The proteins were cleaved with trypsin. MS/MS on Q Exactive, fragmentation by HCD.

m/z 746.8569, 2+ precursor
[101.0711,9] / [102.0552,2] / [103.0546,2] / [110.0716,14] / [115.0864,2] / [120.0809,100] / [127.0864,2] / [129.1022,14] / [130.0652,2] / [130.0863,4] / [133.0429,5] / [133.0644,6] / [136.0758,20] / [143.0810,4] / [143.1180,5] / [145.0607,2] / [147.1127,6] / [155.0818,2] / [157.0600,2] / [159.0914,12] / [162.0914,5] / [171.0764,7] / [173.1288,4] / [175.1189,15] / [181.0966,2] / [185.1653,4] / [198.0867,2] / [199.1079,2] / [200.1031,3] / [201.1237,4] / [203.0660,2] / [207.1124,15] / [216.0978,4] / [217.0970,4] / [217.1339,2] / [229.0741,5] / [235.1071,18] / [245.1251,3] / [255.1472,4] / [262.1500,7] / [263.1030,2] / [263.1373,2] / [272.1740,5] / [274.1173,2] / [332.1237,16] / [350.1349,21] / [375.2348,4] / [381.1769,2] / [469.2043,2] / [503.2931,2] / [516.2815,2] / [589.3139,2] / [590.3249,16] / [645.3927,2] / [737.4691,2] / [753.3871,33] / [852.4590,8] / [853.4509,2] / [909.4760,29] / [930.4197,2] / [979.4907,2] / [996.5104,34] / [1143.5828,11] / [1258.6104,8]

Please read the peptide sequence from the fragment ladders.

At charge 2+, a precursor m/z of 746.8569 gives a neutral mass of 1491.699 Da.

Stepping through the y ions from the C-terminus, beginning from water plus a proton (19.018):
y1 175.1189: +156.1011 = R
y2 262.1500: +87.0311 = S
y3 375.2348: +113.0848 = L/I
y4 503.2931: +128.0583 = Q
y5 590.3249: +87.0318 = S
y6 753.3871: +163.0622 = Y
y7 852.4590: +99.0719 = V
y8 909.4760: +57.0170 = G
y9 996.5104: +87.0344 = S
y10 1143.5828: +147.0724 = F
y11 1258.6104: +115.0276 = D
Last y ion to whole peptide (MH+): 234.10 = a gap that fits A + Y, or F + S, or H + P (order open)

From the N-terminus, the b series, with one proton (1.007) as its origin:
b2 235.1071: +234.0998 = a gap that fits A + Y, or F + S, or H + P (order open)
b3 350.1349: +115.0278 = D

That gives <gap 234.0998>DFSGVYSQLSR; these steps do not settle the rest. L is written for L/I.

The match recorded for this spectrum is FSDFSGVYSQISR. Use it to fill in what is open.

- FS: calculated 234.100, observed 234.0998
Peptide mass: 1491.699 Da (calculated).

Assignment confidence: 99%
Matched peaks: 175.1189: y1, 262.1500: y2, 375.2348: y3, 503.2931: y4, 590.3249: y5, 753.3871: y6, 852.4590: y7, 909.4760: y8, 996.5104: y9, 1143.5828: y10, 1258.6104: y11, 235.1071: b2, 350.1349: b3, 245.1251: y2-NH3, 979.4907: y9-NH3, 217.0970: b2-H2O, 332.1237: b3-H2O, 207.1124: a2, 145.0607: internal SG, 173.1288: internal IS-CO, 198.0867: internal SQ-H2O, 201.1237: internal IS, 203.0660: internal SD, 216.0978: internal SQ, 263.1030: internal DF, 263.1373: internal VY, 101.0711: immonium Q, 120.0809: immonium F, 136.0758: immonium Y